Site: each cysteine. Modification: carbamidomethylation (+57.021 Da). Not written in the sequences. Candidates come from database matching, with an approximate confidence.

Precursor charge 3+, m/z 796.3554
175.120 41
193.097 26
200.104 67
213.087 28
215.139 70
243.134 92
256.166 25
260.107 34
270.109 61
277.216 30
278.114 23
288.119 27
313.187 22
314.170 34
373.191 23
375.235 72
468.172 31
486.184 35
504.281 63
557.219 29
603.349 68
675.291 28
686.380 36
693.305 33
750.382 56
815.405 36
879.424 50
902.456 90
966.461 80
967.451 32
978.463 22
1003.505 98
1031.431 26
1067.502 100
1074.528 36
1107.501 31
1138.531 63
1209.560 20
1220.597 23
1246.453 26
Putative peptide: LEATDYPDGSEAATSEM(+15.99)VESLR
How sure: 99%
Other candidates: none
Theoretical neutral mass: 2386.0482 Da; Mass error: -1.6 ppm; Intensity explained: 73%; From protein: 2-methylcitrate dehydratase (BJF96_g2547, A0A444RX95); Observed mass: 2386.044 Da; Stretches of unproven order: L1-E2, T4-Y6, P7-E11, S20-L21
Assigned peaks: {"y1": 175.120, "int. PD": 213.087, "a2": 215.139, "b2": 243.134, "int. PDG": 270.109, "int. ATD": 288.119, "b3": 314.170, "y3": 375.235, "int. PDGSE": 486.184, "y4": 504.281, "int. PDGSEA": 557.219, "y5": 603.349, "b6-H2O": 675.291, "y6-CH4SO": 686.380, "b6": 693.305, "y6": 750.382, "y7": 879.424, "y8-CH4SO": 902.456, "y8": 966.461, "y9-CH4SO": 1003.505, "b10-H2O": 1031.431, "y9": 1067.502, "y10": 1138.531, "y11": 1209.560}

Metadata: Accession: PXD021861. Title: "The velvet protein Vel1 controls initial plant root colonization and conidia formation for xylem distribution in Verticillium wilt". organism=Verticillium dahliae JR2. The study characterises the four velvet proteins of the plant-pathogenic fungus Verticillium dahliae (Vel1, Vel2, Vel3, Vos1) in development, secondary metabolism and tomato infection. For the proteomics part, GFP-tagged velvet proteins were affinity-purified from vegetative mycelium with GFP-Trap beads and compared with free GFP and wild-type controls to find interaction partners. Sample conditions: strain: JR2; material: mycelium; medium: potato dextrose medium; time: 72 h growth; extract: GFP-Trap affinity pull-down. The proteins were cleaved with trypsin. MS instrument: Q Exactive HF. Fragment m/z values are singly charged equivalents where a charge could be assigned, and as recorded otherwise.